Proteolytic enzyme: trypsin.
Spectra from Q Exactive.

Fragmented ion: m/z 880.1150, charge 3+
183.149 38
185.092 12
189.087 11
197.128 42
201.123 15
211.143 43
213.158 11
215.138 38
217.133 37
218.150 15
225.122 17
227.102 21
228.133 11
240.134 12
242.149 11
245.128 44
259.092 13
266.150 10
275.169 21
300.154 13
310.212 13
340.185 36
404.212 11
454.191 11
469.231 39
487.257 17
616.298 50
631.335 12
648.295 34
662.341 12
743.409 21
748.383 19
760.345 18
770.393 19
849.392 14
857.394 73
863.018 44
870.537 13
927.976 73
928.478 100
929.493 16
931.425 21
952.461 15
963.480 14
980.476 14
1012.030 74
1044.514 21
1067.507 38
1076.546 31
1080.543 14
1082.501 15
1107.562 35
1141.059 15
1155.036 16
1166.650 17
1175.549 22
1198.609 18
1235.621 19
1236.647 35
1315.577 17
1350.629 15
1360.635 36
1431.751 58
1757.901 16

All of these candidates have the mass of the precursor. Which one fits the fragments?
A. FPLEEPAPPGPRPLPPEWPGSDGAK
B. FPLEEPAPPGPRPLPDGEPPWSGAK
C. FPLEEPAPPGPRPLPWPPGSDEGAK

C = FPLEEPAPPGPRPLPWPPGSDEGAK.

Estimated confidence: confident
Annotated peaks: y2 at 218.150, y3 at 275.169, y4 at 404.212, y8 at 760.345, y9 at 857.394, y17 at 1757.901, y18²⁺ at 927.976, y19²⁺ at 963.480, y20²⁺ at 1012.030, y21²⁺ at 1076.546, y22²⁺ at 1141.059, b2 at 245.128, b4 at 487.257, b5 at 616.298, y2-NH3 at 201.123, y12-H2O at 1235.621, a2 at 217.133, int(PAP) at 266.150, int(PLE) at 340.185, int(PPGSD) at 454.191, int(PLEE) at 469.231, y18²⁺ isotope at 928.478
Likely also present: ELGVGQMDWGNNLGLR (2+, m/z 879.93): b3 at 300.154, y7 at 743.409, y8 at 929.493, y9 at 1044.514, y12 at 1360.635